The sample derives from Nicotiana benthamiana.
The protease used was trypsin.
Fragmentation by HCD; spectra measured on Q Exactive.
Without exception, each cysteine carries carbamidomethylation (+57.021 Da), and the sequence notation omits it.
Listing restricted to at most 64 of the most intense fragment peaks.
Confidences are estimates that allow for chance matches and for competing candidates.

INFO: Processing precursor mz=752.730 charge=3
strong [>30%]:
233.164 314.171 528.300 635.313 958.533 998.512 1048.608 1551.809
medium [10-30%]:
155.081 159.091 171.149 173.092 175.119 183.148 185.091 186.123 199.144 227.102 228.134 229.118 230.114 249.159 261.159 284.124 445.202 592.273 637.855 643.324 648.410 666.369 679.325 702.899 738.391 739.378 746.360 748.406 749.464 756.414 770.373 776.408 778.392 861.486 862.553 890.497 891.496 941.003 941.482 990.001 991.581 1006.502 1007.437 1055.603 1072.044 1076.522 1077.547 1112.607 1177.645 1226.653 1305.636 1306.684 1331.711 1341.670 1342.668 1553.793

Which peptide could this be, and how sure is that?
IFN(deam)GSGKPIDNGPPILPEAYR
Probability: 95%
Runners-up: nothing close

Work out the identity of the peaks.
233.164  a2
635.313  y5
958.533  y8
998.512  y19^2+
1551.809  y14
528.300  y9^2+
748.406  y6
261.159  b2
186.123  internal GK
175.119  y1
1072.044  y20^2+
1112.607  y10
1055.603  y9
941.003  y18^2+
155.081  internal GP
1226.653  y11
227.102  internal PE
861.486  y7
1342.668  y12 13C
1341.670  y12
990.001  y19-NH3^2+
229.118  internal ID
776.408  y14^2+

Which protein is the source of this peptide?
Vacuolar proton pump subunit B (LOC104213056, A0A1U7VEK8, Nicotiana sylvestris), residues 105 to 125; number of other genes with the same peptide: 7.